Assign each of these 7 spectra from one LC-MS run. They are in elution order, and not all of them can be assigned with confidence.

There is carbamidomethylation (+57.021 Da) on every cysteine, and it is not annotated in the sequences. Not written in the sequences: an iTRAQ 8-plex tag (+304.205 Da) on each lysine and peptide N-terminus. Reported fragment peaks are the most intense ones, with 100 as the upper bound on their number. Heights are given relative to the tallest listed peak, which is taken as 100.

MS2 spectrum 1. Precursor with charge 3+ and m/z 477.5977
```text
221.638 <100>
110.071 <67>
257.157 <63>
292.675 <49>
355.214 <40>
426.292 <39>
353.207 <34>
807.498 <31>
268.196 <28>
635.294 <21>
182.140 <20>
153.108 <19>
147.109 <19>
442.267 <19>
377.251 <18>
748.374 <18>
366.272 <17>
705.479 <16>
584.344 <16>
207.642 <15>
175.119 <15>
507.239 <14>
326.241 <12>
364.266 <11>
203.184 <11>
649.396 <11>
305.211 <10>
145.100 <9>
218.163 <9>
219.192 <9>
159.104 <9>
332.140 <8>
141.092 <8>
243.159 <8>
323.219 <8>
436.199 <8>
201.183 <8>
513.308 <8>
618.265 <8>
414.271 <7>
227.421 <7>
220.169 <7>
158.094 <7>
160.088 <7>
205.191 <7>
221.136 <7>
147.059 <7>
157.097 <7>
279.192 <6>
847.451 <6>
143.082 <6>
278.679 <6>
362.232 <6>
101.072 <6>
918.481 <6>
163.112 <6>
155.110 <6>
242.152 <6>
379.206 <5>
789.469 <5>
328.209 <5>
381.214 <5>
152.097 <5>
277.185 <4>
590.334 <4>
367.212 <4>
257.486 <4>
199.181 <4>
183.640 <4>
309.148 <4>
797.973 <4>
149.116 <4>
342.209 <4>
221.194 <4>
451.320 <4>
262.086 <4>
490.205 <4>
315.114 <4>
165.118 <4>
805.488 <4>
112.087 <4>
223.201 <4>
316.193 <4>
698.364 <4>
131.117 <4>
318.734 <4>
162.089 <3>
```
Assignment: HAAAGTAFPQR
Estimated probability: 70%
Interpreted peaks: {"221.64": "b1(2+)", "110.07": "Imm-H", "257.16": "b2(2+)", "292.68": "b3(2+)", "442.27": "b1", "584.34": "b3", "175.12": "y1", "305.21": "whole tag", "513.31": "b2", "414.27": "a1", "158.09": "y1-17", "847.45": "y8", "101.07": "Imm-Q", "918.48": "y9", "112.09": "Imm-R-17"}

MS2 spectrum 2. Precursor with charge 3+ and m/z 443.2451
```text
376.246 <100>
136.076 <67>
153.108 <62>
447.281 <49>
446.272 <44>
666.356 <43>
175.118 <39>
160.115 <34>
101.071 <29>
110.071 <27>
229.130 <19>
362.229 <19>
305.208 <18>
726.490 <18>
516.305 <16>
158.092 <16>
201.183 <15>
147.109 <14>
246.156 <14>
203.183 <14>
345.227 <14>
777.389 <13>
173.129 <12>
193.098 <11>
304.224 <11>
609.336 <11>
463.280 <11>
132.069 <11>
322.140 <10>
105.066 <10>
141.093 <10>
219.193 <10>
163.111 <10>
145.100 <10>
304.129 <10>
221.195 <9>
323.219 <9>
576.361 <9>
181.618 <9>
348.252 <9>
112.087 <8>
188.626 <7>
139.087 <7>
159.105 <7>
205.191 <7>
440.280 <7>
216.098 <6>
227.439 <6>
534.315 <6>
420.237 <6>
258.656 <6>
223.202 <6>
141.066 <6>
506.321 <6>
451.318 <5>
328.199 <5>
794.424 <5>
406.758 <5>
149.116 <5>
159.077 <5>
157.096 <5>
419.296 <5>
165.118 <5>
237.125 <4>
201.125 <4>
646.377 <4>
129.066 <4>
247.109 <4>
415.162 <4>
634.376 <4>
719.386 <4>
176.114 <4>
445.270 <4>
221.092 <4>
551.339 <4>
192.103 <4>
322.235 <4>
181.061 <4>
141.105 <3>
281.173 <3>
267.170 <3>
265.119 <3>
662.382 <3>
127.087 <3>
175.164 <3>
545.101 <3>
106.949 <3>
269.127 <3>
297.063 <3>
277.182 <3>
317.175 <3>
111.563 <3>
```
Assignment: AASQGYTVAR
Estimated probability: 99%
Interpreted peaks: {"376.25": "b1", "136.08": "Imm-Y", "447.28": "b2", "446.27": "y4", "666.36": "y6", "175.12": "y1", "101.07": "Imm-Q", "229.13": "y2-17", "516.31": "b3-18", "158.09": "y1-17", "246.16": "y2", "345.23": "y3", "777.39": "y7-17", "173.13": "TV-28 internal", "193.10": "GY-28 internal", "609.34": "y5", "322.14": "GYT internal", "304.13": "GYT-18 internal", "348.25": "a1", "112.09": "Imm-R-17", "216.10": "SQ internal", "534.32": "b3", "141.07": "AS-18 internal", "506.32": "a3", "328.20": "y3-17", "794.42": "y7", "159.08": "AS internal", "419.30": "a2", "237.13": "YT-28 internal", "201.13": "TV internal", "247.11": "YT-18 internal", "719.39": "b5", "221.09": "GY internal", "265.12": "YT internal", "662.38": "b4"}

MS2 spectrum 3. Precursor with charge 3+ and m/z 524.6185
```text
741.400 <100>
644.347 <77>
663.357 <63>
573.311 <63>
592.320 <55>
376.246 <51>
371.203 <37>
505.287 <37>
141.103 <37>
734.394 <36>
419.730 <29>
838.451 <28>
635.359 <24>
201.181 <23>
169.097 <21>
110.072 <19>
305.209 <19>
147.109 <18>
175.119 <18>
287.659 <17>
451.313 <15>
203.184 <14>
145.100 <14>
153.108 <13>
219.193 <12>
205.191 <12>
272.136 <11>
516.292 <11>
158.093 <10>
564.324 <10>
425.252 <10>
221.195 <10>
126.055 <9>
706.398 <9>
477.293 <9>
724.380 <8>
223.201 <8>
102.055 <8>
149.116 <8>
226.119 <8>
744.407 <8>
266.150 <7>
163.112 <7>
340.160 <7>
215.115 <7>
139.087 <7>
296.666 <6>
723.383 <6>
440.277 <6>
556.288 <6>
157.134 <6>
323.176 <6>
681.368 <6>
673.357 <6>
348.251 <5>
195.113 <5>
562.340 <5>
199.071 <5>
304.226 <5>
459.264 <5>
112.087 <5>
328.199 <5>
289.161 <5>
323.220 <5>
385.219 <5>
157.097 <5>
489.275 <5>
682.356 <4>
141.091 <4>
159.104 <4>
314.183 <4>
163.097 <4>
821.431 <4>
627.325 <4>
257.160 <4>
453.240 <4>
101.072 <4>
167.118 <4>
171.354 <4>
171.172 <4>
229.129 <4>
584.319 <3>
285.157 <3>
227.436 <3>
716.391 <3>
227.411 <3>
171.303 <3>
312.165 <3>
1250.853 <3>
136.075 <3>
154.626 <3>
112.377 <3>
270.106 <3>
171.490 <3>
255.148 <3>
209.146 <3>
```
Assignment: AESAAPPAGGGLGGR
Estimated probability: 99%
Interpreted peaks: {"741.40": "y9", "644.35": "y8", "663.36": "b4", "573.31": "y7", "592.32": "b3", "376.25": "b1", "371.20": "y9(2+)", "505.29": "b2", "141.10": "AP-28 internal", "734.39": "b5", "419.73": "y10(2+)", "838.45": "y10", "169.10": "AP internal", "305.21": "whole tag", "175.12": "y1", "272.14": "y3-17", "516.29": "y6", "158.09": "y1-17", "564.32": "a3", "706.40": "a5", "477.29": "a2", "724.38": "y9-17", "102.06": "Imm-E", "226.12": "PAG internal", "266.15": "APP internal", "340.16": "PAGGG internal", "215.12": "y2-17", "556.29": "y7-17", "348.25": "a1", "195.11": "PP internal", "459.26": "y5", "112.09": "Imm-R-17", "289.16": "y3", "385.22": "y4-17", "821.43": "y10-17", "627.33": "y8-17", "167.12": "PP-28 internal", "285.16": "GGGL internal", "716.39": "b5-18"}

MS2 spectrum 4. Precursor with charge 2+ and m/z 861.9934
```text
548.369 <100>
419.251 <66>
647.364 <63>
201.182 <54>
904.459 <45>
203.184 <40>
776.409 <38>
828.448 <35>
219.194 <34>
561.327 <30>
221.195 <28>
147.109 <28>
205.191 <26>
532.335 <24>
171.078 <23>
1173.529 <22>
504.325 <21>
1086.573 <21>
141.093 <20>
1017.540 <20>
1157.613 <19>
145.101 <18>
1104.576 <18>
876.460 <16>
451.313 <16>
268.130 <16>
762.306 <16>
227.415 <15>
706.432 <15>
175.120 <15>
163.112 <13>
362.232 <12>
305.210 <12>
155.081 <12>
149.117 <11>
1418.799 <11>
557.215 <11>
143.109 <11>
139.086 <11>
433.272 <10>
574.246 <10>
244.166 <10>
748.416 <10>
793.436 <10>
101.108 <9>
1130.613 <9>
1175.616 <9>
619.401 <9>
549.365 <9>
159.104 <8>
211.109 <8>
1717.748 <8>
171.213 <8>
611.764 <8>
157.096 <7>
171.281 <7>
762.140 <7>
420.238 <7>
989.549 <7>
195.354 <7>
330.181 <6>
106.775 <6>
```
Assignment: NLDEQLSAPK
Estimated probability: 99%
Interpreted peaks: {"548.37": "y2", "419.25": "b1", "647.36": "b3", "904.46": "b5", "776.41": "b4", "532.34": "b2", "1086.57": "b7-18", "1017.54": "b6", "1157.61": "b8-18", "1104.58": "b7", "876.46": "a5", "451.31": "y1", "706.43": "y4", "305.21": "whole tag", "1175.62": "b8", "619.40": "y3", "989.55": "a6"}

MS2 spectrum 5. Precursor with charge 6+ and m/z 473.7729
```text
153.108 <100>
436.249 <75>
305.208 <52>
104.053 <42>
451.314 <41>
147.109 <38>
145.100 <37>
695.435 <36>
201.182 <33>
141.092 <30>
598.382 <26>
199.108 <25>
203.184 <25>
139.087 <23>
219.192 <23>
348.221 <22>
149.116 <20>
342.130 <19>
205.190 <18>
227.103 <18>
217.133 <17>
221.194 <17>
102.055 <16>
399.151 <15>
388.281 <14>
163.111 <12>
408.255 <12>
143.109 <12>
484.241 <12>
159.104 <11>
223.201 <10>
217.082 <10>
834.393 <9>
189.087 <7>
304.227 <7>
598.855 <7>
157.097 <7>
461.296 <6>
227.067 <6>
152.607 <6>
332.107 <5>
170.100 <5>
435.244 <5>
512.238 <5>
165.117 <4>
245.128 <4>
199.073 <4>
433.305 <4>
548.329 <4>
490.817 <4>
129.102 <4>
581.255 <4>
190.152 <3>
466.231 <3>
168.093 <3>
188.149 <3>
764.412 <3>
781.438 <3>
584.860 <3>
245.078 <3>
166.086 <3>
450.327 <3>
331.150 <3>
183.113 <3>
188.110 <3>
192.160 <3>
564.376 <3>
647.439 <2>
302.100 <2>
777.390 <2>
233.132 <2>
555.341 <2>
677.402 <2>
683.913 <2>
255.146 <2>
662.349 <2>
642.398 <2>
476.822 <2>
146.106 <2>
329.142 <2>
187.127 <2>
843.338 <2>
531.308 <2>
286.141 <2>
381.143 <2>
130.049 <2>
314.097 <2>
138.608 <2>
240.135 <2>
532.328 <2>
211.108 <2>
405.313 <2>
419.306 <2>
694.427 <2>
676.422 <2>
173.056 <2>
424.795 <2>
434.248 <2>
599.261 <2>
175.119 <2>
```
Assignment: MPEDGLSEDKKPFK
Estimated probability: 99%
Interpreted peaks: {"436.25": "b1", "104.05": "Imm-M", "451.31": "y1", "695.44": "y3", "598.38": "y2", "348.22": "y3(2+)", "342.13": "PED internal", "102.06": "Imm-E", "399.15": "PEDG internal", "408.26": "a1", "834.39": "b5", "332.11": "SED internal", "433.31": "y1-18", "564.38": "y4(2+)", "662.35": "b3", "314.10": "SED-18 internal", "599.26": "PEDGLS internal"}

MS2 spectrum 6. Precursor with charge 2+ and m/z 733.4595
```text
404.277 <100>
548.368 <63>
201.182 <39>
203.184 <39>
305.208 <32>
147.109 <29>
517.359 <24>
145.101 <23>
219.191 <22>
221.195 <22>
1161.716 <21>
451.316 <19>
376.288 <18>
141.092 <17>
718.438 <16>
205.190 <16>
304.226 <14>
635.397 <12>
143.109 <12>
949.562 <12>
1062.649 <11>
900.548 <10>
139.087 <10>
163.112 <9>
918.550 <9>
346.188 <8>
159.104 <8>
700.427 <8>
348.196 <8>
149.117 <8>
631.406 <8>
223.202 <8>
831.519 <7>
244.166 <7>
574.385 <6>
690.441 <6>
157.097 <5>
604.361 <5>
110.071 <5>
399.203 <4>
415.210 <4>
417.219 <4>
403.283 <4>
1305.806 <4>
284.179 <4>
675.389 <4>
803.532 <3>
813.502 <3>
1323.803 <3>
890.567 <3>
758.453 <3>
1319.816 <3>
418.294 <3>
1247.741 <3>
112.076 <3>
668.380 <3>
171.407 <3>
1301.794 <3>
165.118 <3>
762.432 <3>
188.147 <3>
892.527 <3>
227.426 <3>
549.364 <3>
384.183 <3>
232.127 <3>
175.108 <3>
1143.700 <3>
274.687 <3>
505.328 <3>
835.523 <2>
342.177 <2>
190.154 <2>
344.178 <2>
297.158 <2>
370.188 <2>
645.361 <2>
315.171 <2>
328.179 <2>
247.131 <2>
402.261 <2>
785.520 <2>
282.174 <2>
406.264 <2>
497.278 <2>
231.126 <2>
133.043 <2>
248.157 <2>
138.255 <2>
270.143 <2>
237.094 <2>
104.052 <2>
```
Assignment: VIGGSLSPK
Estimated probability: 99%
Interpreted peaks: {"404.28": "b1", "548.37": "y2", "517.36": "b2", "451.32": "y1", "376.29": "a1", "718.44": "b5", "635.40": "y3", "949.56": "y7", "1062.65": "y8", "900.55": "b7-18", "918.55": "b7", "700.43": "b5-18", "631.41": "b4", "831.52": "b6", "574.39": "b3", "690.44": "a5", "813.50": "b6-18", "892.53": "y6", "835.52": "y5"}

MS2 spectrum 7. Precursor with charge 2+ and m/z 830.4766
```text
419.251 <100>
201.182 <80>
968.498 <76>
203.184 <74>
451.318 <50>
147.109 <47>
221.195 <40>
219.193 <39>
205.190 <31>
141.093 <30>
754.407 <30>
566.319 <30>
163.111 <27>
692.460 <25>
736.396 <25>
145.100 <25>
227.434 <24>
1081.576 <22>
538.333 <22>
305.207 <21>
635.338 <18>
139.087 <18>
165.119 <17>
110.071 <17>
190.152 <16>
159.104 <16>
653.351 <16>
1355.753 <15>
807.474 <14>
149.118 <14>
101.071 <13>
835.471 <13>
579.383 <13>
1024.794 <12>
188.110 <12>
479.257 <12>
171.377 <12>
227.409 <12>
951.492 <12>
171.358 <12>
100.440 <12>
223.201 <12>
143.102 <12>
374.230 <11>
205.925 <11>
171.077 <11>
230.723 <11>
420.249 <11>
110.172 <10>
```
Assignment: NFSTVDIQK
Estimated probability: 99%
Interpreted peaks: {"419.25": "b1", "968.50": "b6", "451.32": "y1", "754.41": "b4", "566.32": "b2", "692.46": "y3", "736.40": "b4-18", "1081.58": "b7", "538.33": "a2", "635.34": "b3-18", "653.35": "b3", "807.47": "y4", "101.07": "Imm-Q", "835.47": "b5-18", "579.38": "y2"}

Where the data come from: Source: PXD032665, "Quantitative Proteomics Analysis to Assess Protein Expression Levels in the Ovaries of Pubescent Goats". Species sampled: Capra hircus. Recorded for this sample: strain: Anhui white goat; material: ovary; itraq mix: prepubertal and pubertal ovaries. Proteolytic enzyme: trypsin. Which instrument? Q Exactive HF.